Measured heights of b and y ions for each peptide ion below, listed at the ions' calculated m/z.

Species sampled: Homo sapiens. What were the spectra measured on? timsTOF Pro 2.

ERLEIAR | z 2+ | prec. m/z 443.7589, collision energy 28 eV
528.278=100 b4,
601.367=78 y5,
246.156=72 y2,
641.362=50 b5,
286.151=38 b2,
488.283=33 y4,
712.399=17 b6

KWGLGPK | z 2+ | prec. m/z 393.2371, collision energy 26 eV
657.372=100 y6,
471.293=59 y5,
301.187=50 y3,
244.166=48 y2,
414.271=33 y4,
639.361=21 b6,
542.309=14 b5

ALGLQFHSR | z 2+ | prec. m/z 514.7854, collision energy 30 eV
546.278=100 y4,
844.442=97 y7,
674.337=59 y5,
399.210=52 y3,
262.151=34 y2,
355.234=32 b4,
957.526=25 y8,
787.421=8 y6,
242.150=7 b3

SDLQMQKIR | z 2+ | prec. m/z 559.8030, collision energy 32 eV
675.397=100 y5,
416.298=98 y3,
803.456=95 y6,
544.357=85 y4,
203.066=37 b2,
916.540=19 y7

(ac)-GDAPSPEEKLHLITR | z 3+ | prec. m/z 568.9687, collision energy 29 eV
661.875=100 y11(2+),
710.401=86 y12(2+),
389.251=70 y3,
320.200=62 y5(2+),
618.359=59 y10(2+),
639.394=52 y5,
880.573=46 y7,
752.478=32 y6,
569.833=26 y9(2+),
502.335=14 y4,
1009.615=12 y8